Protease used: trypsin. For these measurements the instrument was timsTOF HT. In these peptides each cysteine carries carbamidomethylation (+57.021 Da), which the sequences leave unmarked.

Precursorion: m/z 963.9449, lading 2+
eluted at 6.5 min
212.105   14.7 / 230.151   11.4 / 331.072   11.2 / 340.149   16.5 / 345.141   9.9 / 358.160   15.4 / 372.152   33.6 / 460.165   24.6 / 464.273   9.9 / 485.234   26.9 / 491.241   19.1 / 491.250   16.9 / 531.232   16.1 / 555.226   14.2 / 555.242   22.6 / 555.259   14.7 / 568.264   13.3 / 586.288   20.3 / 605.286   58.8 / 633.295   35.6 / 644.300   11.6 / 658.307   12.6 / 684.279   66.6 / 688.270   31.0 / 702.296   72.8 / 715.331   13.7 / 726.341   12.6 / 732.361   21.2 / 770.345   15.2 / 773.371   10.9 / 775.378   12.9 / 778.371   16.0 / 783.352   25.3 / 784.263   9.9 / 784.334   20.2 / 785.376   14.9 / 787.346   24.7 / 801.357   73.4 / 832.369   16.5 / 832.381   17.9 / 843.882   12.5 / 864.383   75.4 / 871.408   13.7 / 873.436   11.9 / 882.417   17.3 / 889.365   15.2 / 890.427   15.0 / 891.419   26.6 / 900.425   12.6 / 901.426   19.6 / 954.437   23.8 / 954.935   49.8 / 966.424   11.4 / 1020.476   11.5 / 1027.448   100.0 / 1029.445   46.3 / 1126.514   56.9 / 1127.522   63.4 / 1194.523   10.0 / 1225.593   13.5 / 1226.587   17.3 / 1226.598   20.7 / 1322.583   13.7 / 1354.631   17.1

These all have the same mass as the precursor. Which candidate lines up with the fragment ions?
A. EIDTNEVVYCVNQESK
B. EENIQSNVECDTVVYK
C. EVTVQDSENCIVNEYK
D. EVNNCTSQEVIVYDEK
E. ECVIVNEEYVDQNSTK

EIDTNEVVYCVNQESK, option A. Compare the matched b and y ions: 13 for A, 1 for B, 0 for C, 0 for D and 2 for E.

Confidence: 99%
Assignments:
340.15 → b3-H2O
345.14 → internal-TNE
358.16 → b3
372.15 → internal-NQE
460.17 → internal-DTNE
491.25 → y4
555.24 → b5-H2O
605.29 → y5
684.28 → b6-H2O
702.30 → b6
726.34 → y12-NH3(2+)
783.35 → b7-H2O
784.33 → b7-NH3
785.38 → y13(2+)
801.36 → b7
864.38 → y7
882.42 → b8-H2O
890.43 → y15-H2O(2+)
900.43 → b8
954.94 → precursor-H2O(2+)
1027.45 → y8
1126.51 → y9
1127.52 → y9 isotope
1225.59 → y10
1226.59 → y10 isotope
1322.58 → b11
1354.63 → y11